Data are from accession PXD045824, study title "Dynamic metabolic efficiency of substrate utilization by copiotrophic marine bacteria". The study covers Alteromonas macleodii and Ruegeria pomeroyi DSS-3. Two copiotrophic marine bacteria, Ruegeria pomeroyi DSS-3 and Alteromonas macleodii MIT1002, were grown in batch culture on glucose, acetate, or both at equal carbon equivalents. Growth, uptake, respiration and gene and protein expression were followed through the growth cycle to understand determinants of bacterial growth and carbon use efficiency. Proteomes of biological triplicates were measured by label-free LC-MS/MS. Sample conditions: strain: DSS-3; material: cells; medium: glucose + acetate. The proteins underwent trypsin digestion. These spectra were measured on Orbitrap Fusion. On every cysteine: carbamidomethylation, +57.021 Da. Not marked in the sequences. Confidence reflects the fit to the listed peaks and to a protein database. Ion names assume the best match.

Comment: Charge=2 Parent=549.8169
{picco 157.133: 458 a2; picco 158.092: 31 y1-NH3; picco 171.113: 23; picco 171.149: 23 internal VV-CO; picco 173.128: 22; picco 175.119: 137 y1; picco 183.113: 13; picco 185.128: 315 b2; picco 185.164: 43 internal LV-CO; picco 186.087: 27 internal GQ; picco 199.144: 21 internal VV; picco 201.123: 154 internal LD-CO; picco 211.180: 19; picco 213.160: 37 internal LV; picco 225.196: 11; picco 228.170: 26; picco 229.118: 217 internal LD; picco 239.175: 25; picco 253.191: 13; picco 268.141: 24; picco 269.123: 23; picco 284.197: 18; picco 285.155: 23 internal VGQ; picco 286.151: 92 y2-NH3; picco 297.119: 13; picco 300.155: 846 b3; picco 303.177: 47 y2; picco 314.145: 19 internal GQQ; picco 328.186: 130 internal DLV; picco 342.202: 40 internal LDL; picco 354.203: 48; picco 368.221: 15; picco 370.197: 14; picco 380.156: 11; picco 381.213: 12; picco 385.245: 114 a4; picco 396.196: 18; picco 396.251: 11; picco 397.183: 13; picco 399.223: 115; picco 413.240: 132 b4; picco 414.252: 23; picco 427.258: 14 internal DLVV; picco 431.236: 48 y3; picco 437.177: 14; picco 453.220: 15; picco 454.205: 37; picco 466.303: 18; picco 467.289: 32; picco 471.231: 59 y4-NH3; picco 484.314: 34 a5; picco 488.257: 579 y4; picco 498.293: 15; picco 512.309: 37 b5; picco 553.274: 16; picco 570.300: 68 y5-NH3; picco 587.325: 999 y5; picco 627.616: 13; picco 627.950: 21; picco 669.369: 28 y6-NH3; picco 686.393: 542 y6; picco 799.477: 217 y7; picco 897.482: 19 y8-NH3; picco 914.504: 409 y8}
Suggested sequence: ALDLVVGQQR (prob. 0.99)
Modifications: none | Chemical formula: C47H83N15O15 | Precursor mass error: -0.1 ppm | Bond coverage: 8 of 9 | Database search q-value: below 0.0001 | Residues the ladder does not order: A1-L2